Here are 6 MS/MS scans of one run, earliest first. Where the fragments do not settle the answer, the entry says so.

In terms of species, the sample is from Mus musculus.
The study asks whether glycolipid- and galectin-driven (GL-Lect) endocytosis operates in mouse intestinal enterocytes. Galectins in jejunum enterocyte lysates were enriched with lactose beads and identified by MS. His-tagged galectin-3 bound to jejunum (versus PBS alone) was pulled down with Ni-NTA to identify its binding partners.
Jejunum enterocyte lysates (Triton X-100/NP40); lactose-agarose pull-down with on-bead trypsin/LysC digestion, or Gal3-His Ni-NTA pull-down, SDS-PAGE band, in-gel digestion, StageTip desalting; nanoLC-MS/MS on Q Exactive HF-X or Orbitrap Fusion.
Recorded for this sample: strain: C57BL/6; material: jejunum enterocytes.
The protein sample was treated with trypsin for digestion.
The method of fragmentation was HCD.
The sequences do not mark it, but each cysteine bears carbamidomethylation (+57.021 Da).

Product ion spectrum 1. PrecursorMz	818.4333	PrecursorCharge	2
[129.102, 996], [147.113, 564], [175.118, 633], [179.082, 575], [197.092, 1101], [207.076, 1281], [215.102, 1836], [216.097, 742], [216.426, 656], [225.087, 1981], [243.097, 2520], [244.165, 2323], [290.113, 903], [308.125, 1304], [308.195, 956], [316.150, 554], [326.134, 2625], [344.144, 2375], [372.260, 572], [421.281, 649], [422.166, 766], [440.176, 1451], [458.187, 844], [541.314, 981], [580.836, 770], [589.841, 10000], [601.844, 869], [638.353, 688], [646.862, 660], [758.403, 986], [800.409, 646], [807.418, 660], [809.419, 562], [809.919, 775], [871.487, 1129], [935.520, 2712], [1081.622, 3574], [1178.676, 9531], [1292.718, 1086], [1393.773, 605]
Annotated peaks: y1+ (147.113), y2+ (244.165), y3+ (372.260), y6+ (758.403), y7+ (871.487), y9+ (1081.622), y9++ (541.314), y10+ (1178.676), y10++ (589.841), y11+ (1292.718), y11++ (646.862), y12+ (1393.773), b2+ (243.097), b3+ (344.144), b4+ (458.187), y1-H2O+ (129.102), y10-H2O++ (580.836), y11-NH3++ (638.353), b2-H2O+ (225.087), b3-H2O+ (326.134), b4-H2O+ (440.176), a2+ (215.102), a3+ (316.150), p-H2O++ (809.419), p-NH3++ (809.919), int TN (216.097), int PPI (308.195), int PPII (421.281)
Proposed sequence: (+42.01)-EATNPPIIQEEKPK
Confidence in the match: more likely than not

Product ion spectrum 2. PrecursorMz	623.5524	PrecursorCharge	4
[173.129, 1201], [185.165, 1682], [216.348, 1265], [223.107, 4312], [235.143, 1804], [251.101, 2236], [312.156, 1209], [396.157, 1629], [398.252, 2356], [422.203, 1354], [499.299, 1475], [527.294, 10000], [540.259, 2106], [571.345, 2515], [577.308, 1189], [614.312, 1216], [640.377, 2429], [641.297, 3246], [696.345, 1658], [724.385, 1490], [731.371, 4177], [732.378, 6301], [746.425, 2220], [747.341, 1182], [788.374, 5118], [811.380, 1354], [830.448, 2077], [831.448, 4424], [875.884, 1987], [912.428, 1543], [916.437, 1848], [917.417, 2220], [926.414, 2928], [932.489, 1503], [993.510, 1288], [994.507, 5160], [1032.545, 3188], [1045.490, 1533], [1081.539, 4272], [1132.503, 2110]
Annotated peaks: y5+ (696.345), y7+ (912.428), y10++ (614.312), y12++ (747.341), y13++ (811.380), y14++ (875.884), y15++ (926.414), b3+ (398.252), b4+ (527.294), b5+ (640.377), y15-H2O++ (917.417), b6-NH3+ (724.385), a4+ (499.299)
Proposed sequence: RIQEITEQLDITTSEYEKEK plus a calcium ion in place of two protons (+37.947 Da), site not determined
Confidence in the match: about even

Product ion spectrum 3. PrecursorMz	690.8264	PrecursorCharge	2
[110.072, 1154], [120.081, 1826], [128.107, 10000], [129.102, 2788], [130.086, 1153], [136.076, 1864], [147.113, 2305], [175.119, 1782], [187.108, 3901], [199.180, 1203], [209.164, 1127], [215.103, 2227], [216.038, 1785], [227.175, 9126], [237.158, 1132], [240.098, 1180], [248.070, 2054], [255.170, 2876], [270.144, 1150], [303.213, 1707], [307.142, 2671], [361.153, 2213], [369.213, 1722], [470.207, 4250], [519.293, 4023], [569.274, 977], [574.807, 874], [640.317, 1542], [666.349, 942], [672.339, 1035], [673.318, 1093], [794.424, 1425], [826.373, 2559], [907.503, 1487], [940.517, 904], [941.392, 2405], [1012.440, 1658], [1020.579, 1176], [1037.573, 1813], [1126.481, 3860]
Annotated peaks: y1+ (147.113), y2+ (307.142), y3+ (470.207), y4+ (569.274), y5+ (640.317), y7+ (826.373), y8+ (941.392), y9+ (1012.440), y10+ (1126.481), b2+ (255.170), b3+ (369.213), y1-H2O+ (129.102), y1-NH3+ (130.086), b2-H2O+ (237.158), a1+ (128.107), a2+ (227.175), Y immonium (136.076)
Proposed sequence: (+42.01)-LVNADGEAVYCK
Confidence in the match: more likely than not

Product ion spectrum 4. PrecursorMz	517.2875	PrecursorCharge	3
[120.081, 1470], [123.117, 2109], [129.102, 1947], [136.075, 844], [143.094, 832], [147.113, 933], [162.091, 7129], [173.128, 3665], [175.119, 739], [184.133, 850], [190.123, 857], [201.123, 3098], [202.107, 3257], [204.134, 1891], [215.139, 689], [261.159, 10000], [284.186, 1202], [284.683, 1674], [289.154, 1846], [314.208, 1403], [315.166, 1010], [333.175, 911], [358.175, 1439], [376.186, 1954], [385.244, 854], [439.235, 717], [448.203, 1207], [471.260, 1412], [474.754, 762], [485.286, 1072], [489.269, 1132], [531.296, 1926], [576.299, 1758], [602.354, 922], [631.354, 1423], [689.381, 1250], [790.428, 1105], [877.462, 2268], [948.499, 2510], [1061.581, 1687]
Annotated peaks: y1+ (147.113), y2+ (204.134), y3+ (333.175), y4+ (448.203), y5+ (576.299), y6+ (689.381), y7+ (790.428), y8+ (877.462), y8++ (439.235), y9+ (948.499), y9++ (474.754), y10+ (1061.581), y10++ (531.296), y12++ (631.354), b2+ (289.154), b3+ (376.186), b4+ (489.269), b5+ (602.354), y1-H2O+ (129.102), y3-H2O+ (315.166), b3-H2O+ (358.175), b4-H2O+ (471.260), a2+ (261.159), int SI-CO (173.128), int SI (201.123), int TL (215.139), int SIL (314.208), int SILA (385.244), Y immonium (136.075)
Proposed sequence: (+26.02)-VYSILASTLKDEGK
Confidence in the match: more likely than not

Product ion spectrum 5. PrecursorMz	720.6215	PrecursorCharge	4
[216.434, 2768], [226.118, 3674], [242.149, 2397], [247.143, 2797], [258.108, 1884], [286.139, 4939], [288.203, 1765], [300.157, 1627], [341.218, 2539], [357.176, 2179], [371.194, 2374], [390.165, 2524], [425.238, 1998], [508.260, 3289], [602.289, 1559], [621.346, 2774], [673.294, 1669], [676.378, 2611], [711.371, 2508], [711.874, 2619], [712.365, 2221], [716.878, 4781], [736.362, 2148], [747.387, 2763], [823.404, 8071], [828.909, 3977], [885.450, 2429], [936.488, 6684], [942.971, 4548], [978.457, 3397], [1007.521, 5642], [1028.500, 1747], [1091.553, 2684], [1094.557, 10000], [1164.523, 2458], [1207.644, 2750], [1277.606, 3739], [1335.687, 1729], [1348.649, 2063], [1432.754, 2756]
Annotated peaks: y4+ (508.260), y5+ (621.346), y7+ (823.404), y8+ (936.488), y9+ (1007.521), y10+ (1094.557), y11+ (1207.644), y13+ (1335.687), y14+ (1432.754), y14++ (716.878), b3+ (286.139), b4+ (357.176), int PGA (226.118), int GAL (242.149), int ADA (258.108), int DAL (300.157), int ADAL (371.194)
Proposed sequence: VADALANAAGHLDDLPGALSALSDLH(+15.99)AHK
Confidence in the match: less likely
Alternative assignments: VADALANAAGHLDDLPGALSALSDLHAH(+15.99)K - less likely
These differ only in where the modification sits.

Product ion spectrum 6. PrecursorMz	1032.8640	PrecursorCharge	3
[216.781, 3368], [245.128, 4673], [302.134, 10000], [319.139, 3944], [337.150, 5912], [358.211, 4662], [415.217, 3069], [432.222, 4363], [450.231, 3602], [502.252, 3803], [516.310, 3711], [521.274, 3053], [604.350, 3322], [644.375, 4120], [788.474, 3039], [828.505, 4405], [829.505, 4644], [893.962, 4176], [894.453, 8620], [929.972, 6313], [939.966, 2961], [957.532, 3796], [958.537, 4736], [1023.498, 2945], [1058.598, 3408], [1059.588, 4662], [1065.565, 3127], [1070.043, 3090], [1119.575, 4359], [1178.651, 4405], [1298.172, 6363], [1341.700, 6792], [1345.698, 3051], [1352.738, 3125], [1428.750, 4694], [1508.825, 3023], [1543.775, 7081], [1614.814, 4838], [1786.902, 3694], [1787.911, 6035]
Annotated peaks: y4+ (516.310), y5+ (644.375), y7+ (828.505), y8+ (957.532), y9+ (1058.598), y17++ (939.966), y19++ (1070.043), y20++ (1119.575), y23++ (1298.172), y24++ (1341.700), b3+ (302.134), b4+ (415.217), b5+ (502.252), b9+ (958.537), y9-NH3++ (521.274), int PFI (358.211), int PFIVF (604.350), y7+ isotope (829.505)
Proposed sequence: TAELSPFIVFIAPTDQGTQTEALQQLQK and a sodium ion in place of a proton (+21.982 Da), position not fixed by the fragments
Confidence in the match: about even